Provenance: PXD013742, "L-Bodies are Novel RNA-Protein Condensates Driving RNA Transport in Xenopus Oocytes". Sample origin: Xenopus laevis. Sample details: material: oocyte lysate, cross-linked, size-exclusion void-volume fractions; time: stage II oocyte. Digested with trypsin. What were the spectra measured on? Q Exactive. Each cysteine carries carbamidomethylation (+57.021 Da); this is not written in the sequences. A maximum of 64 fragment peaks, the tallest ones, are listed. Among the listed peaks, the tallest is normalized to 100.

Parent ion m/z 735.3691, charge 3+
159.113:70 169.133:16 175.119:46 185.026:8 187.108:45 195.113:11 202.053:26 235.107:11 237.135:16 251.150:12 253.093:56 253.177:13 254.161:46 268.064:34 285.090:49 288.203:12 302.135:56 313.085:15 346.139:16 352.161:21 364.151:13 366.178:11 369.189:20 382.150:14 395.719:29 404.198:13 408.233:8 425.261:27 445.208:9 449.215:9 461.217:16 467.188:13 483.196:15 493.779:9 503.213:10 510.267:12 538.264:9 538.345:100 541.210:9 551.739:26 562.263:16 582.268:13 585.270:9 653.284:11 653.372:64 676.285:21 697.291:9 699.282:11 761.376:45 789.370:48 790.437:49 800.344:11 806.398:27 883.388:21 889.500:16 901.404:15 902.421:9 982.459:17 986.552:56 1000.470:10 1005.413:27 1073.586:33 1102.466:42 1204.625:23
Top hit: SVDVHDFTVMSPVHDIHIR (confidence 0.99)
Elemental formula: C97H150N28O29S
Calculated monoisotopic mass: 2203.0844 Da
Precursor error: +0.5 ppm
Backbone bonds with an ion: 15 of 18
Neutral mass: 2203.085 Da
Assigned peaks: 175.12 is y1, 288.20 is y2, 425.26 is y3, 538.35 is y4, 653.37 is y5, 790.44 is y6, 395.72 is y6(2+), 889.50 is y7, 986.55 is y8, 493.78 is y8(2+), 1073.59 is y9, 1204.63 is y10, 187.11 is b2, 302.14 is b3, 538.26 is b5, 653.28 is b6, 901.40 is b8, 1000.47 is b9, 408.23 is y3-17, 883.39 is b8-18, 982.46 is b9-18, 159.11 is a2, 510.27 is a5, 237.14 is int(VH), 251.15 is int(IH), 253.09 is int(HD), 346.14 is int(DFT-18), 352.16 is int(DVH), 364.15 is int(DFT), 366.18 is int(HDI), 449.22 is int(PVHD), 467.19 is int(DVHD)